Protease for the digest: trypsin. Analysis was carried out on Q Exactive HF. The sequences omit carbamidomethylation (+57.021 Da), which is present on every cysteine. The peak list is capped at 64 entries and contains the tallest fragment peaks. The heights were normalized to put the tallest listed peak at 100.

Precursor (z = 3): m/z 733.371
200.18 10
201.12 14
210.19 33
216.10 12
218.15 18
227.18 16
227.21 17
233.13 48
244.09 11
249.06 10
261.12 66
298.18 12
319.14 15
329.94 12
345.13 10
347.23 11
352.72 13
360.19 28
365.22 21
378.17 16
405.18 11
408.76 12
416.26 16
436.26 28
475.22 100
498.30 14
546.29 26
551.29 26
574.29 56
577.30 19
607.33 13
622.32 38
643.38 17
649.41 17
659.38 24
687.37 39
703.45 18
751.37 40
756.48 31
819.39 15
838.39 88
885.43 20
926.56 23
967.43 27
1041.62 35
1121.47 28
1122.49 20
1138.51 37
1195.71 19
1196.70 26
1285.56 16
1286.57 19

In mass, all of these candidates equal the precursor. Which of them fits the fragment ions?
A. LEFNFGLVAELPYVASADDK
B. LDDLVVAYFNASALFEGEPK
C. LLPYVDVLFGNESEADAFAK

C
b and y ion matches: 0 for A, 0 for B and 11 for C.

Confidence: high, 99%
Matched peaks: 475.22 is y(9)-18^2+, 838.39 is y(8), 574.29 is PYVDV internal, 751.37 is y(7), 687.37 is PYVDVL internal, 622.32 is y(6), 1138.51 is y(11), 360.19 is PYV internal, 436.26 is y(4), 1121.47 is y(11)-17, 967.43 is y(9), 551.29 is y(5), 365.22 is y(3), 1286.57 is y(12) iso1, 218.15 is y(2), 1285.56 is y(12), 378.17 is YVD internal, 227.18 is b(2), 319.14 is FGN internal, 201.12 is y(2)-17, 405.18 is ADAF internal